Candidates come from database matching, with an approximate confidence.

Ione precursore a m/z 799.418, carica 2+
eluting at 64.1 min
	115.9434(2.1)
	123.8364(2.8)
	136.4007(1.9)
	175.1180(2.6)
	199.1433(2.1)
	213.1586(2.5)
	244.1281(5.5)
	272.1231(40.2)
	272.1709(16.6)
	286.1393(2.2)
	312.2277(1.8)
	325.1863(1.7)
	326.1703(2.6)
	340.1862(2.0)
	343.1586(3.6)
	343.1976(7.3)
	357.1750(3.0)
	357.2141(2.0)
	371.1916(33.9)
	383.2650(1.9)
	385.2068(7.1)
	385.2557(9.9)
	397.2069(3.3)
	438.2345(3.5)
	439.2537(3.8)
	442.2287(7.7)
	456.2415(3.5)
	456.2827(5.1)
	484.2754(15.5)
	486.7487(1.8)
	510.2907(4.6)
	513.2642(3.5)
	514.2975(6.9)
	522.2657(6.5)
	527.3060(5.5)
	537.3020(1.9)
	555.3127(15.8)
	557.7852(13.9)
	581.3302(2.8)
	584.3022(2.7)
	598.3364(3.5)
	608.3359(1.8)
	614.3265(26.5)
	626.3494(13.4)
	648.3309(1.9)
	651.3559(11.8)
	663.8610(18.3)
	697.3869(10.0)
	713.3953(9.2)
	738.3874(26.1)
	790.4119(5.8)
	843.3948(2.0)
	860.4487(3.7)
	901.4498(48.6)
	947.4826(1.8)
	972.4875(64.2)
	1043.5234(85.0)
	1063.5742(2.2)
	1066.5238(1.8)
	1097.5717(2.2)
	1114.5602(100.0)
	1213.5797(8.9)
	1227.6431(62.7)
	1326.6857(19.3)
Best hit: GDVVLAAAYSHELPR - 0.99
Theoretical neutral mass: 1596.8260 Da; Share of listed intensity explained: 88%; Bond coverage: 13 of 14; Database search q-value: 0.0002; Observed mass: 1596.821 Da; Cleavage: one end was not made by the enzyme; Residues the ladder does not order: G1-D2
Ions assigned:
	115.9434(2.1) unassigned
	123.8364(2.8) unassigned
	136.4007(1.9) unassigned
	175.1180(2.6) y1+
	199.1433(2.1) int VV
	213.1586(2.5) int VL
	244.1281(5.5) a3+
	272.1231(40.2) b3+
	272.1709(16.6) y2+
	286.1393(2.2) unassigned
	312.2277(1.8) int VVL
	325.1863(1.7) unassigned
	326.1703(2.6) unassigned
	340.1862(2.0) int ELP
	343.1586(3.6) unassigned
	343.1976(7.3) a4+
	357.1750(3.0) unassigned
	357.2141(2.0) unassigned
	371.1916(33.9) b4+
	383.2650(1.9) int VVLA
	385.2068(7.1) unassigned
	385.2557(9.9) y3+
	397.2069(3.3) unassigned
	438.2345(3.5) unassigned
	439.2537(3.8) unassigned
	442.2287(7.7) unassigned
	456.2415(3.5) unassigned
	456.2827(5.1) a5+
	484.2754(15.5) b5+
	486.7487(1.8) y8++
	510.2907(4.6) unassigned
	513.2642(3.5) y9-H2O++
	514.2975(6.9) y4+
	522.2657(6.5) y9++
	527.3060(5.5) unassigned
	537.3020(1.9) b6-H2O+
	555.3127(15.8) b6+
	557.7852(13.9) y10++
	581.3302(2.8) unassigned
	584.3022(2.7) unassigned
	598.3364(3.5) unassigned
	608.3359(1.8) b7-H2O+
	614.3265(26.5) y11++
	626.3494(13.4) b7+
	648.3309(1.9) unassigned
	651.3559(11.8) y5+
	663.8610(18.3) y12++
	697.3869(10.0) b8+
	713.3953(9.2) y13++
	738.3874(26.1) y6+
	790.4119(5.8) prec-H2O++
	843.3948(2.0) unassigned
	860.4487(3.7) b9+
	901.4498(48.6) y7+
	947.4826(1.8) b10+
	972.4875(64.2) y8+
	1043.5234(85.0) y9+
	1063.5742(2.2) unassigned
	1066.5238(1.8) b11-H2O+
	1097.5717(2.2) unassigned
	1114.5602(100.0) y10+
	1213.5797(8.9) b12+
	1227.6431(62.7) y11+
	1326.6857(19.3) unassigned

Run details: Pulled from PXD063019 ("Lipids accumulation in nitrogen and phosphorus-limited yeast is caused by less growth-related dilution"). Organisms in this study: Yarrowia lipolytica and Rhodotorula toruloides. The study tests whether lipid accumulation in nitrogen- or phosphorus-limited oleaginous yeasts comes from higher lipid biosynthetic flux or from less dilution by growth, using 13C-glucose tracing and quantitative proteomics in Rhodotorula toruloides and Yarrowia lipolytica. These runs are label-free, absolute-quantification proteomics of R. toruloides lysate spiked with the UPS2 standard and fractionated by reverse-phase HPLC. Experimental condition: strain: IFO0880; material: cells; method: label-free data-dependent acquisition, Orbitrap Fusion Lumos. The protease used was trypsin. Fragmented by HCD.